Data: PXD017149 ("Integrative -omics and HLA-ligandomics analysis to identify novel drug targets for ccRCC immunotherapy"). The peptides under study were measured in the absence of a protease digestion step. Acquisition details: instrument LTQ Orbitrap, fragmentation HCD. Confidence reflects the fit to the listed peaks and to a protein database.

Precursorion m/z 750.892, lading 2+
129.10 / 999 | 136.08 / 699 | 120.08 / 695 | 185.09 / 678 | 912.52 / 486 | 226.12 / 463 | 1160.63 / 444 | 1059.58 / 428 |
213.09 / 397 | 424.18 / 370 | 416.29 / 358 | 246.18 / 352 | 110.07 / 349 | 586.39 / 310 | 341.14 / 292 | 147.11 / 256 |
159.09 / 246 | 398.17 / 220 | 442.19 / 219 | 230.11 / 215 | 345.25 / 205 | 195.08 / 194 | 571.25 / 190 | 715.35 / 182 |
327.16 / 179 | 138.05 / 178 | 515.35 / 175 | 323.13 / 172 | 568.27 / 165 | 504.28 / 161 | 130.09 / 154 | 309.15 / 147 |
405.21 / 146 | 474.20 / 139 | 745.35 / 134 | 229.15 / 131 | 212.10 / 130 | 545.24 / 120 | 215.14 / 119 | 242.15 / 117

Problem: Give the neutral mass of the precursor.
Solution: It comes to 1499.769 Da, via (m/z − 1.00728) × 2.

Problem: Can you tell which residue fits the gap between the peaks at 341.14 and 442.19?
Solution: gap=101.05; residue=threonine (T); residue mass=101.05

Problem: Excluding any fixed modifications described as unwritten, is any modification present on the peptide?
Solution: Nope.

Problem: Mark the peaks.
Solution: 147.11 y1+, 246.18 y2+, 345.25 y3+, 416.29 y4+, 515.35 y5+, 586.39 y6+, 912.52 y8+, 1059.58 y9+, 1160.63 y10+, 213.09 b2+, 341.14 b3+, 442.19 b4+, 129.10 y1-H2O+, 130.09 y1-NH3+, 229.15 y2-NH3+, 195.08 b2-H2O+, 323.13 b3-H2O+, 424.18 b4-H2O+, 571.25 b5-H2O+, 185.09 a2+, 212.10 internal QT-H2O, 226.12 internal PQ, 230.11 internal QT, 242.15 internal AVA, 309.15 internal PQT-H2O, 327.16 internal PQT, 398.17 internal YYA, 405.21 internal YAVA, 474.20 internal FYY, 545.24 internal FYYA, 120.08 immonium F, 136.08 immonium Y

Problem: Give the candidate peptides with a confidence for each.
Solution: DPQTFYYAVAVVK
Probability correct: 0.99

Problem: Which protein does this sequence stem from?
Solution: Serotransferrin (TF, P02787), residues 109 to 121.